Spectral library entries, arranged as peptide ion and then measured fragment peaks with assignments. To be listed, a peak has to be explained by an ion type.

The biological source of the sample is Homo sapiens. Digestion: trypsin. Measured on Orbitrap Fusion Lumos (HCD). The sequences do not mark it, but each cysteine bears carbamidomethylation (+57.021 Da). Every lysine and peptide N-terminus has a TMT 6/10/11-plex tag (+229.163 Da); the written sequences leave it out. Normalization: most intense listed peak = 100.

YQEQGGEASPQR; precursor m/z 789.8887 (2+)
175.118;54 [y1]
198.123;7 [int(PQ-CO)]
226.118;21 [int(PQ)]
230.170;100 [tag ion]
286.152;13 [y2-NH3]
365.239;27 [a1]
383.203;62 [y3-NH3]
393.233;45 [b1]
400.230;25 [y3]
470.237;11 [y4-NH3]
487.267;14 [y4]
493.295;11 [a2]
521.290;38 [b2]
558.298;57 [y5]
622.339;16 [a3]
650.334;41 [b3]
778.393;33 [b4]
780.889;25 [prec-H2O^2]
781.379;41 [prec-NH3^2]
801.382;32 [y8]
835.414;15 [b5]
892.436;20 [b6]
912.414;10 [y9-NH3]
929.444;44 [y9]
993.479;19 [a7]
1021.476;59 [b7]
1058.484;34 [y10]
1092.514;40 [b8]
1161.530;16 [b9-H2O]
1179.543;53 [b9]
1186.545;47 [y11]
Conf.: 99%

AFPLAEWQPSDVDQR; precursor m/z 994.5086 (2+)
120.081;3 [imm. F]
159.092;5 [imm. W]
175.119;13 [y1]
183.149;4 [int(PL-CO)]
211.143;4 [int(PL)]
230.170;39 [tag ion]
273.212;25 [a1]
282.180;4 [int(PLA)]
286.150;12 [y2-NH3]
300.120;6 [int(PSD)]
301.207;59 [b1]
303.177;100 [y2]
401.173;4 [y3-NH3]
411.225;8 [int(PLAE)]
420.280;21 [a2]
448.276;61 [b2]
514.216;4 [int(PSDVD)]
517.274;23 [y4]
545.330;6 [b3]
630.413;7 [a4]
658.413;17 [b4]
729.449;15 [b5]
799.358;6 [y7-NH3]
816.383;17 [y7]
858.491;24 [b6]
944.447;6 [y8]
985.997;5 [prec-NH3^2]
1044.571;9 [b7]
1130.522;11 [y9]
1172.620;11 [b8]
1540.743;13 [y13]
Conf.: 99%

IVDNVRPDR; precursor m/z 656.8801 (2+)
175.118;43 [y1]
230.169;38 [tag ion]
315.259;13 [a1]
343.254;18 [b1]
369.189;6 [y3-H2O]
378.709;3 [y6^2]
387.198;6 [y3]
442.322;7 [b2]
463.784;8 [b6^2]
557.349;36 [b3]
569.824;63 [b8^2]
647.875;100 [prec-H2O^2]
648.368;26 [prec-NH3^2]
671.392;13 [b4]
738.401;11 [y6-H2O]
739.389;3 [y6-NH3]
770.460;7 [b5]
853.424;3 [y7-H2O]
952.497;6 [y8-H2O]
953.485;5 [y8-NH3]
1121.611;8 [b8-NH3]
1138.634;33 [b8]
Conf.: 98%

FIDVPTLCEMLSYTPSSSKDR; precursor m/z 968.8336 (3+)
136.075;8 [imm. Y]
175.119;38 [y1]
230.170;29 [tag ion]
290.082;13 [int(CE)]
349.243;8 [a1]
377.239;17 [b1]
490.319;12 [b2]
503.279;18 [y7^2]
553.807;9 [y8^2]
605.350;100 [b3]
678.852;10 [y10^2]
704.418;91 [b4]
800.915;8 [y12^2]
884.506;17 [b6-H2O]
902.519;29 [b6]
963.167;17 [prec-NH3^3]
987.557;8 [y7-H2O]
988.526;16 [y7-NH3]
1005.559;100 [y7]
1015.600;27 [b7]
1101.045;26 [y17^2]
1106.595;21 [y8]
1150.573;15 [y18^2]
1269.655;22 [y9]
1304.672;12 [b9]
1338.687;7 [y10-H2O]
1356.695;35 [y10]
1469.783;12 [y11]
Conf.: 99%